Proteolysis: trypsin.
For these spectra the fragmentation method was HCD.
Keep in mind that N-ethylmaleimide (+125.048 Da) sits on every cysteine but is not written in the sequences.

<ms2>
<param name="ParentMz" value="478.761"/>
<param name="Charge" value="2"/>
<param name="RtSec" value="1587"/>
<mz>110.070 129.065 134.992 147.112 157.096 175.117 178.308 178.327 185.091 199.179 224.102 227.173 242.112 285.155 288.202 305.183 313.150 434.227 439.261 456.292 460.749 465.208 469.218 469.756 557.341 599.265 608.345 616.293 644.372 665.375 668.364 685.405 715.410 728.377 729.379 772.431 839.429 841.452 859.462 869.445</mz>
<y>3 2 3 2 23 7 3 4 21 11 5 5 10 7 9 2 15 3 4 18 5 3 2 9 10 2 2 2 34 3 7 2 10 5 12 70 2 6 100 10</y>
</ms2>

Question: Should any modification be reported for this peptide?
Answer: No modification to report.

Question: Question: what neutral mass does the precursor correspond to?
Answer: M = (m/z − 1.00728) × 2 = 955.507 Da.

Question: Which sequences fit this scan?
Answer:
1) PSGASTPALR, 0.99

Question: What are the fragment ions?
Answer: y9 (859.46), y8 (772.43), y6 (644.37), a2 (157.10), b2 (185.09), y4 (456.29), b4 (313.15), y5 (557.34), y7 (715.41), b3 (242.11), p-H2O++ (469.76), y2 (288.20), y1 (175.12), a4 (285.16), y9-H2O (841.45), b3-H2O (224.10), y4-NH3 (439.26), int. GA (129.07)

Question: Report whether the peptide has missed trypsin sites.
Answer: Zero missed sites.